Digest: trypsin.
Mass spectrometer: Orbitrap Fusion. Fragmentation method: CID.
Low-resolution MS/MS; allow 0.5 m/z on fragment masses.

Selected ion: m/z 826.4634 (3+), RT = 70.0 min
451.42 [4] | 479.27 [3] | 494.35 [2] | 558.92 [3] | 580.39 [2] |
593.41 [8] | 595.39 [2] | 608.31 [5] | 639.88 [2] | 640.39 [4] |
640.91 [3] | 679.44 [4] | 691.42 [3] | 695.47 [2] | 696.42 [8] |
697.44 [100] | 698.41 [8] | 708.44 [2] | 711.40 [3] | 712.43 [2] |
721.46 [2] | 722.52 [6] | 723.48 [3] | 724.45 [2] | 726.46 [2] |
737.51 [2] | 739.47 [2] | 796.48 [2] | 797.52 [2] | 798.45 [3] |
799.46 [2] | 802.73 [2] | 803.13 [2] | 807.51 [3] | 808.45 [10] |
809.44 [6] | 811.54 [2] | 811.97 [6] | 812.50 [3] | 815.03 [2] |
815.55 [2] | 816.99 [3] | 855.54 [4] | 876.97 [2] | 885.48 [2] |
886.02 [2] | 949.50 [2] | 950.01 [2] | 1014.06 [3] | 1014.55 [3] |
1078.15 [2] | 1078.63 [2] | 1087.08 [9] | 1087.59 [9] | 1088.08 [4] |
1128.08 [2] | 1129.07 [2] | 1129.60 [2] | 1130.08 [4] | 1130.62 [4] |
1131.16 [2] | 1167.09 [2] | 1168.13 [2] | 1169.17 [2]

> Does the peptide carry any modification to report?
Yes. On the peptide: an iTRAQ 8-plex tag on the N-terminus, an iTRAQ 8-plex tag on K1 and an iTRAQ 8-plex tag on K12.

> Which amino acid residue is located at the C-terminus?
Lysine (K)

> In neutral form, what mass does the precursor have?
M = (m/z − 1.00728) × 3 = 2476.368 Da.

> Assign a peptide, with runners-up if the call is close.
[iTRAQ8plex]-K[iTRAQ8plex]LHEYNTQFQEK[iTRAQ8plex] [99%]

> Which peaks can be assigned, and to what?
mz,ion
451.42,y1+
691.42,y3-NH3+
697.44,b6++
811.97,b8++
855.54,y4+
885.48,b9++
949.50,b10++
1014.06,b11++

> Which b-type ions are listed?
b6, b8, b9, b10 and b11.

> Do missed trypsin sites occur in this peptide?
1 skipped, after K1.

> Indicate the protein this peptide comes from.
Phosphatidylinositol 3-kinase regulatory subunit alpha (Pik3r1, P26450), residues 448 to 459.

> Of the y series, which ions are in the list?
y1 and y4.